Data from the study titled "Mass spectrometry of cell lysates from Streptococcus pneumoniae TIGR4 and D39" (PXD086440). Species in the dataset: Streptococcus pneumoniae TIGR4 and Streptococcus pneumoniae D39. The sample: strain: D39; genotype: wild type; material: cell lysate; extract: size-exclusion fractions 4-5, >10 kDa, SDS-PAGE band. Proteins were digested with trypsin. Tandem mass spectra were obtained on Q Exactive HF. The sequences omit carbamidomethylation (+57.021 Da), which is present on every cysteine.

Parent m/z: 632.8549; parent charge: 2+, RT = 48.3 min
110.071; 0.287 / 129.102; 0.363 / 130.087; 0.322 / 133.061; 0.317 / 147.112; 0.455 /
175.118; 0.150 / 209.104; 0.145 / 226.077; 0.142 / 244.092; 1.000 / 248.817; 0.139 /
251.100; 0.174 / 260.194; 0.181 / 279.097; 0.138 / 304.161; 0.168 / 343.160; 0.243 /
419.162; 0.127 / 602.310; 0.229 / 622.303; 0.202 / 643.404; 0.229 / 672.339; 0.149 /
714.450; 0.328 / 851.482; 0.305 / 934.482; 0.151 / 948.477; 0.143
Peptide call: DQVAHAVGVGAIK (99%)
Chemical formula: C55H93N17O17
Monoisotopic mass: 1263.6935 Da
Mass error: +1.4 ppm
Matched intensity: 64%
From protein: Arginine--tRNA ligase (argS, Q04I94)
Species: Streptococcus pneumoniae
Residues the ladder does not order: D1-Q2, A4-H5, V7-G10
Annotation:
- y1, 147.112
- y2, 260.194
- y7, 643.404
- y8, 714.450
- b2, 244.092
- b3, 343.160
- b6, 622.303
- b10, 934.482
- y1-18, 129.102
- y1-17, 130.087
- int. AH, 209.104
- imm(H), 110.071